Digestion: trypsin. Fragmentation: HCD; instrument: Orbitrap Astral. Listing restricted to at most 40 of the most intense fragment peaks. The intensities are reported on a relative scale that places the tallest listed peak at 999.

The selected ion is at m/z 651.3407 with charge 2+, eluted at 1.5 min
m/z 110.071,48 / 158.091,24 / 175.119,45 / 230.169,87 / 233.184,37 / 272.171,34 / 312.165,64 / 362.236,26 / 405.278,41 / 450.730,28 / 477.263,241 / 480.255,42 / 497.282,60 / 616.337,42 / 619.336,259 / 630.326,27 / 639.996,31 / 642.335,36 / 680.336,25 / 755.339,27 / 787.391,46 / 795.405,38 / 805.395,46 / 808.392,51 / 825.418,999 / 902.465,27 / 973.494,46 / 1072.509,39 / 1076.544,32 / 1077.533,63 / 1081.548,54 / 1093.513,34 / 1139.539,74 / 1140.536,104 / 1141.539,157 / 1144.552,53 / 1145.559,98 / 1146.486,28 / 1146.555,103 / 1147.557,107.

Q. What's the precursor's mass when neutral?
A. In daltons, 1300.667, from (m/z − 1.00728) × 2.

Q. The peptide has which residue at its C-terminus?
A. Arginine (R)

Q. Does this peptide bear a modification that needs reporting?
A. Yes, record a TMTpro tag on the N-terminus.

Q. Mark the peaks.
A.
  158.091 y1-NH3
  175.119 y1
  272.171 y2
  312.165 y3-NH3
  362.236 b1
  477.263 b2
  480.255 y5-NH3
  497.282 y5
  642.335 precursor-H2O(2+)
  787.391 b6-H2O
  805.395 b6
  808.392 y9-NH3
  825.418 y9
  902.465 b7
  973.494 b8

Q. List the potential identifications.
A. (tmtpro)-GDPGSSPAGPR
How sure: 99%
Other possibilities: -